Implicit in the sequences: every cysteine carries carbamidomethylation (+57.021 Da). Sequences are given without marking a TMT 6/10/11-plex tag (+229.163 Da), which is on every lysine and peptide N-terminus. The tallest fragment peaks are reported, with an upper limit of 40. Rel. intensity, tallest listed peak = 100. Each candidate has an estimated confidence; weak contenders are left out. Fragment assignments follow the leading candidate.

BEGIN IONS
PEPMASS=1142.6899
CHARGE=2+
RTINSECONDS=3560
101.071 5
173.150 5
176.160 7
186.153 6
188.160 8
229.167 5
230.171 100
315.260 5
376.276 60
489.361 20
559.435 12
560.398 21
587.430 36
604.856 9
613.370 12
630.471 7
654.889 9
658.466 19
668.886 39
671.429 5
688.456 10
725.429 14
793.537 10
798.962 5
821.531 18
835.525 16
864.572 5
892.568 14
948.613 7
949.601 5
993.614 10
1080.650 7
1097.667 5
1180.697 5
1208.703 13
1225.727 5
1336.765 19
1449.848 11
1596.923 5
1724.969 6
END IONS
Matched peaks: {"y1": 376.276, "y2": 489.361, "y3": 560.398, "y4": 688.456, "y5": 835.525, "y6": 948.613, "b1": 587.430, "b2": 658.466, "b3": 821.531, "b4": 892.568, "b5": 993.614, "b6": 1080.650, "b7": 1208.703, "b7(2+)": 604.856, "b8": 1336.765, "b8(2+)": 668.886, "b9": 1449.848, "b9(2+)": 725.429, "b10": 1596.923, "b10(2+)": 798.962, "b11": 1724.969, "y4-NH3": 671.429, "a1": 559.435, "a2": 630.471, "a3": 793.537, "a4": 864.572, "imm Q": 101.071, "whole tag": 230.171}
Possible identities:
- KAYATSQQIFQAIK, probability 99%
Formula: C97[13C]12H177N22[15N]3O27
Calculated monoisotopic mass: 2283.3559 Da
Precursor mass error: +4.1 ppm
Taxon: Mus musculus
Measured neutral mass: 2283.365 Da

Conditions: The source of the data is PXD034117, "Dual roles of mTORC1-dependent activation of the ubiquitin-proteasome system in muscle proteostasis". The sample analysed here came from Mus musculus. Sample conditions: material: skeletal muscle. Proteolysis: trypsin. The mass spectrometer used for acquisition was Q Exactive HF.